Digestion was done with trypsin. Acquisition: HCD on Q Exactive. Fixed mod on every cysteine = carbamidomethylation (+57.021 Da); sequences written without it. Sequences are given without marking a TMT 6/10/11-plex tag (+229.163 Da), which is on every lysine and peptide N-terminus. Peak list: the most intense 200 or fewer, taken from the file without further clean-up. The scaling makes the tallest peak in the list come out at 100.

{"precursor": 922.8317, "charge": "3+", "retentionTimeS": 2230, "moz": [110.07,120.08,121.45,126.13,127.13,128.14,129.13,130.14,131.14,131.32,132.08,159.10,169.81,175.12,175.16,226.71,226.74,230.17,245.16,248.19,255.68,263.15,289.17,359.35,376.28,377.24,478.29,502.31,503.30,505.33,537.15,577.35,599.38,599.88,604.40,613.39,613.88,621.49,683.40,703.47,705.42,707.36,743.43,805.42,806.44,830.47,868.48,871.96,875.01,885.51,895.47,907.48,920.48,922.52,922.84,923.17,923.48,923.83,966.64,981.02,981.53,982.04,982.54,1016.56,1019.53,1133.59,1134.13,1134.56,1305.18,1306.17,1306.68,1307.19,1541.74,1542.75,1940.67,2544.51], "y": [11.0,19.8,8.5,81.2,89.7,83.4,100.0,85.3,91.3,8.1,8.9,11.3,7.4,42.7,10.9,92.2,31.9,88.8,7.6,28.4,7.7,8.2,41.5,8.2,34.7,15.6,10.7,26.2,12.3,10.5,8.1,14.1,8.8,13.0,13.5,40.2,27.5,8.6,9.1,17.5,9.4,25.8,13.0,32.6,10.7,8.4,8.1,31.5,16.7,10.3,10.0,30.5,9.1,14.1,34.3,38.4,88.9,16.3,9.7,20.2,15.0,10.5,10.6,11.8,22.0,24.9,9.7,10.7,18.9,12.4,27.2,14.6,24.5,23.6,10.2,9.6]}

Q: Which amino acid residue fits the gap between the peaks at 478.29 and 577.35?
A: That is a gap of 99.06, so it matches valine (V) (residue mass 99.07).

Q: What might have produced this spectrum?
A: FTVGAYKPYFDVDTSDVVER (confidence 0.99)

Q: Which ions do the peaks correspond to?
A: 175.12 y1, 502.31 y4, 805.42 y7, 920.48 y8, 1019.53 y9, 1134.56 y10, 1541.74 y13, 377.24 b1, 478.29 b2, 577.35 b3, 705.42 b5, 868.48 b6, 613.39 b7²⁺, 743.43 b9²⁺, 922.84 parent³⁺, 120.08 Imm-F, 230.17 tag ion, 126.13 reporter ion, 127.13 reporter ion, 128.14 reporter ion, 129.13 reporter ion, 130.14 reporter ion, 131.14 reporter ion, 503.30 y4 M+1, 613.88 b7²⁺ M+1, 923.17 parent³⁺ M+1, 1542.75 y13 M+1

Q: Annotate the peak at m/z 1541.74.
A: That peak, m/z 1541.74, is y13: the last 13 residues (PYFDVDTSDVVER), charge 1+.

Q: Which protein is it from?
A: Protein YIP (At5g27490, F4K4B8), residues 84 to 103 (not unique: other genes encoding it, 4).